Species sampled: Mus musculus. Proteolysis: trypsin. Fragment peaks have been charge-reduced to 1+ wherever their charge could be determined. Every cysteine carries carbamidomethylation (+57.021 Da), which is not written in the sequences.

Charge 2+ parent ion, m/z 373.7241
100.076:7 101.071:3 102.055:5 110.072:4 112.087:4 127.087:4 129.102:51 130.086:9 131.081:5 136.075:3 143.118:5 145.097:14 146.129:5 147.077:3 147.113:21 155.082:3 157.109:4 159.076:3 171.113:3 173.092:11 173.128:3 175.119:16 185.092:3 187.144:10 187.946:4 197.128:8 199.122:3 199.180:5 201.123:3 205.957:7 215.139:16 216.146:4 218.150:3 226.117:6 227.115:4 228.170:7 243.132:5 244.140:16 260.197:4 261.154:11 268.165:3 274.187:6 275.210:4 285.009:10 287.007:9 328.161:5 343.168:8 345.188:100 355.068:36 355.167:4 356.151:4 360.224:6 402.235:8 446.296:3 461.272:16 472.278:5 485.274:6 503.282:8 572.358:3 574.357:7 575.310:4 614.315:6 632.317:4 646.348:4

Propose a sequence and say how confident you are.
ATLTVNK
Estimated confidence: 98%
Alternative assignments: none in contention

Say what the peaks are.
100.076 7 unknown
101.071 3 unknown
102.055 5 unknown
110.072 4 unknown
112.087 4 unknown
127.087 4 unknown
129.102 51 y1-H2O
130.086 9 y1-NH3
131.081 5 unknown
136.075 3 unknown
143.118 5 unknown
145.097 14 a2
146.129 5 unknown
147.077 3 unknown
147.113 21 y1
155.082 3 b2-H2O
157.109 4 unknown
159.076 3 unknown
171.113 3 unknown
173.092 11 b2
173.128 3 unknown
175.119 16 unknown
185.092 3 unknown
187.144 10 unknown
187.946 4 unknown
197.128 8 unknown
199.122 3 unknown
199.180 5 unknown
201.123 3 unknown
205.957 7 unknown
215.139 16 unknown
216.146 4 unknown
218.150 3 unknown
226.117 6 unknown
227.115 4 unknown
228.170 7 unknown
243.132 5 unknown
244.140 16 unknown
260.197 4 unknown
261.154 11 y2
268.165 3 b3-H2O
274.187 6 unknown
275.210 4 unknown
285.009 10 unknown
287.007 9 unknown
328.161 5 unknown
343.168 8 unknown
345.188 100 unknown
355.068 36 unknown
355.167 4 unknown
356.151 4 unknown
360.224 6 y3
402.235 8 unknown
446.296 3 unknown
461.272 16 y4
472.278 5 unknown
485.274 6 unknown
503.282 8 unknown
572.358 3 unknown
574.357 7 y5
575.310 4 unknown
614.315 6 unknown
632.317 4 unknown
646.348 4 unknown

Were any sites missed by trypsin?
The peptide contains none.

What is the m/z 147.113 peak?
For m/z 147.113, the assignment is y1: the last residue (K), charge 1+.